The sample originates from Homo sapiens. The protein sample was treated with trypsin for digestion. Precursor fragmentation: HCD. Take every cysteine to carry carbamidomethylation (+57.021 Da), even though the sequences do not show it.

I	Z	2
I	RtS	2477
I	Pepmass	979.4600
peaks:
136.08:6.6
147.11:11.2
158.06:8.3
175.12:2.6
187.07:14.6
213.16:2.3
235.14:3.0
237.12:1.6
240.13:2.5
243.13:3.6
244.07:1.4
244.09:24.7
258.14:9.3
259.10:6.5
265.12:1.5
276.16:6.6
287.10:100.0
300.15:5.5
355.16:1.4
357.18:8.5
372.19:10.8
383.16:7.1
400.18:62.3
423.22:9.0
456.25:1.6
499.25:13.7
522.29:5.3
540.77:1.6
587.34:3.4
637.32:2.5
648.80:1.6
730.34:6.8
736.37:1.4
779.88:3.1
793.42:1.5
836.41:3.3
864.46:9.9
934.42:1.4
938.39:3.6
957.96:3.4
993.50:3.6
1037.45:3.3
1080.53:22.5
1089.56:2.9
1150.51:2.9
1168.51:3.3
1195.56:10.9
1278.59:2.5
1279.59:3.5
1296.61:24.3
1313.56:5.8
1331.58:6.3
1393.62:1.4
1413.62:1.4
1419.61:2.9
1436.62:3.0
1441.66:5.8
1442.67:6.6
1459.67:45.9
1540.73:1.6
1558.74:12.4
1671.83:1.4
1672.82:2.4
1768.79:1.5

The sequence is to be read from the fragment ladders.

The precursor ion at m/z 979.4600 carries charge 2+, so its neutral mass is 1956.905 Da.

y ions, from the C-terminus, starting at water plus a proton (19.018):
y1 147.11: +128.09 = K
y2 276.16: +129.05 = E
y3 423.22: +147.06 = F
y4 522.29: +99.07 = V
y5 637.32: +115.03 = D
y6 793.42: +156.10 = R
y7 864.46: +71.04 = A
y8 993.50: +129.04 = E
y9 1080.53: +87.03 = S
y10 1195.56: +115.03 = D
y11 1296.61: +101.05 = T
y12 1459.67: +163.06 = Y
y13 1558.74: +99.07 = V
y14 1671.83: +113.09 = L/I
Subtract the last y ion from the whole peptide (MH+): 286.08 = a gap (residues unknown)

Starting from a proton (1.007), the b series reads from the N-terminus:
b ion 158.06: +157.05 = a gap (residues unknown)
b ion 287.10: +129.04 = E
b ion 400.18: +113.08 = L/I
b ion 499.25: +99.07 = V
b ion 1436.62: +937.37 = a gap (residues unknown)

Together the steps give [gap 157.05]ELVYTDSEARDVFEK, with each open stretch written as its mass. L stands for leucine or isoleucine, which have the same mass.

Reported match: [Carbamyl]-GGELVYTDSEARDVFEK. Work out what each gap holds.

157.05: [Carbamyl]-GG, 157.049 by calculation
Total: 1956.907 Da calculated, 1956.905 Da from the precursor.

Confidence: very high, 99%
Fragment assignments:
147.11 → y1
276.16 → y2
423.22 → y3
522.29 → y4
637.32 → y5
793.42 → y6
864.46 → y7
993.50 → y8
1080.53 → y9
540.77 → y9^2
1195.56 → y10
1296.61 → y11
648.80 → y11^2
1459.67 → y12
730.34 → y12^2
1558.74 → y13
779.88 → y13^2
1671.83 → y14
836.41 → y14^2
158.06 → b2
287.10 → b3
400.18 → b4
499.25 → b5
1436.62 → b13
258.14 → y2-18
1278.59 → y11-18
1279.59 → y11-17
1441.66 → y12-18
1540.73 → y13-18
1419.61 → b13-17
259.10 → a3
372.19 → a4
187.07 → internal GE
213.16 → internal LV
237.12 → internal YT-28
243.13 → internal EL
265.12 → internal YT
300.15 → internal GEL
136.08 → imm(Y)
1442.67 → y12-18 13C
1672.82 → y14 13C